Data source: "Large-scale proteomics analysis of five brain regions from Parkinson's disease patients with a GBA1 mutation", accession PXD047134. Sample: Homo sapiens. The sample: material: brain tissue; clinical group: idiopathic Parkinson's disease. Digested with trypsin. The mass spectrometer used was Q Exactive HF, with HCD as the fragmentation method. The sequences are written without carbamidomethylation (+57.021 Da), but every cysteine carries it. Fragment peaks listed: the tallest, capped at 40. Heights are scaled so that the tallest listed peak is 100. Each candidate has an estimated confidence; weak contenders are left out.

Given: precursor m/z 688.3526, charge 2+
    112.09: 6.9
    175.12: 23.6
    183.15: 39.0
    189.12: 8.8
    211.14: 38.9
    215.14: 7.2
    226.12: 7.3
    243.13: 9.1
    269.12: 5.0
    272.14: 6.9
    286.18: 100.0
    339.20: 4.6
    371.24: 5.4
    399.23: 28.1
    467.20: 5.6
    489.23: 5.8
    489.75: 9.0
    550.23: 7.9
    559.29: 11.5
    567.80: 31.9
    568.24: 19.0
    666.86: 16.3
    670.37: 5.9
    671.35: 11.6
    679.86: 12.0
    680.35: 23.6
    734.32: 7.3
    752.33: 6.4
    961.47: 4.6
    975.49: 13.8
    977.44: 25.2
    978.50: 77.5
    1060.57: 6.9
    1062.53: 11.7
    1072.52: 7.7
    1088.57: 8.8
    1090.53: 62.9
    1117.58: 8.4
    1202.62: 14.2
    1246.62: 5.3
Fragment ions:
189.12,y(2)
286.18,y(3)
467.20,b(5)
568.24,b(6)
752.33,b(8)
977.44,b(11)
489.23,b(11)++
1090.53,b(12)
550.23,b(6)-H2O
734.32,b(8)-H2O
1072.52,b(12)-H2O
1062.53,a(12)
226.12,PGA internal
339.20,PGAL internal
Peptide call: GSHGQTPSPGALPLG (0.90)
Modifications: none
Molecular formula: C59H94N18O20
Calculated monoisotopic mass: 1374.6892 Da
Explained intensity: 39%
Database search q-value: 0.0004
Observed mass: 1374.691 Da
Termini: one end was not made by the enzyme